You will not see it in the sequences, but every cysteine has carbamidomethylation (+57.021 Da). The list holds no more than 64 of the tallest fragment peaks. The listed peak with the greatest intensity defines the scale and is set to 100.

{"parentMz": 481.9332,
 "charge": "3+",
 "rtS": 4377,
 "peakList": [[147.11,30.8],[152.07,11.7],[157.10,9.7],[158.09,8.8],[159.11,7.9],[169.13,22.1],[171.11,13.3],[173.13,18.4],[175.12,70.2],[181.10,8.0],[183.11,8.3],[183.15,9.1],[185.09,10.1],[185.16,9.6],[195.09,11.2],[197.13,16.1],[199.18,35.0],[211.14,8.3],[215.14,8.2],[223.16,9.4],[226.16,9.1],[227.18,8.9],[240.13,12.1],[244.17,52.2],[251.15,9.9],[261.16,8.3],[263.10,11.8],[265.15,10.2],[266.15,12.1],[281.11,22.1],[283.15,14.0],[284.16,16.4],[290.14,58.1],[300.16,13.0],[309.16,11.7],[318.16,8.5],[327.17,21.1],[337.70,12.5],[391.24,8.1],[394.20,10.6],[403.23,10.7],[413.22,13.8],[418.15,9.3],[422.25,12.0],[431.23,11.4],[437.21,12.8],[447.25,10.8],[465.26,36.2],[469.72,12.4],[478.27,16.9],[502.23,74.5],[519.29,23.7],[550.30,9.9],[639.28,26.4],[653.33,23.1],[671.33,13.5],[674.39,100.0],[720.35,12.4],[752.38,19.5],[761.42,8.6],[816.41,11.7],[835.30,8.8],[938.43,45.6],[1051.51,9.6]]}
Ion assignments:
147.11 → y1
244.17 → y2
391.24 → y3
478.27 → y4
674.39 → y6
337.70 → y6(2+)
671.33 → b6
226.16 → y2-H2O
240.13 → b2-H2O
653.33 → b6-H2O
327.17 → b6-H2O(2+)
266.15 → internal SVP-H2O
284.16 → internal SVP
431.23 → internal PVSF
Top hit: EKPTQSVPVSFPK [99%]
Formula: C66H106N16O20
Mass error: +0.6 ppm
Backbone bonds with an ion: 6 of 12
Protein match: 2-Hydroxyacid oxidase 2 (Hao2, Q07523)
Residues: 190-202

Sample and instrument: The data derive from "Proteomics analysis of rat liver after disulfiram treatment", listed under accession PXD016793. The sample was sourced from Rattus norvegicus. The sample: strain: Sprague-Dawley; material: liver; treatment: disulfiram; dose: 100 mg/kg body weight; medium: standard diet; time: 12 weeks. Peptides were generated by digestion with trypsin. Mass spectrometer Q Exactive, fragmentation HCD.